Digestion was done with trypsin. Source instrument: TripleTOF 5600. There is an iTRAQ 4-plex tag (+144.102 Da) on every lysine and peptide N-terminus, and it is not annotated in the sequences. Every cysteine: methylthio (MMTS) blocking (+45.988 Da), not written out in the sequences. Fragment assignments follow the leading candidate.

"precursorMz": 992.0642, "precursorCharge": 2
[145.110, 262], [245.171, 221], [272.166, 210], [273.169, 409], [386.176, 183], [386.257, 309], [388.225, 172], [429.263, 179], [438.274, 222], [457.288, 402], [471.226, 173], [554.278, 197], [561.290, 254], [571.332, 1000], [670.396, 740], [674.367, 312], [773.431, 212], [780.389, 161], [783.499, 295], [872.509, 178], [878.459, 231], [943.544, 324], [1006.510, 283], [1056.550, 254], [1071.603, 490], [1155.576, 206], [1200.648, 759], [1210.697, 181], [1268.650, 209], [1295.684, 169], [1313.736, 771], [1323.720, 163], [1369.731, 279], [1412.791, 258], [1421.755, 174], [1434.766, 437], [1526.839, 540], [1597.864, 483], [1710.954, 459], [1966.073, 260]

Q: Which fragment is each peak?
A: intact tag at 145.110; a(1) at 245.171; y(2) at 272.166; b(1) at 273.169; b(2) at 386.257; b(3) at 457.288; y(5) at 561.290; b(4) at 571.332; b(5) at 670.396; y(6) at 674.367; y(7) at 773.431; b(6) at 783.499; y(8) at 872.509; y(9) at 943.544; y(10) at 1071.603; y(11) at 1200.648; b(10) at 1210.697; y(12) at 1313.736; y(13) at 1412.791; y(14) at 1526.839; y(15) at 1597.864; y(16) at 1710.954

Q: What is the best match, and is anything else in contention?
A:
1. QLANVIEQAVVLSTTPR	99%

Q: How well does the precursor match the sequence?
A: From the calculated m/z, 992.0714, an error of -7.2 ppm follows.

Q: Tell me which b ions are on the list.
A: b1, b2, b3, b4, b5, b6 and b10.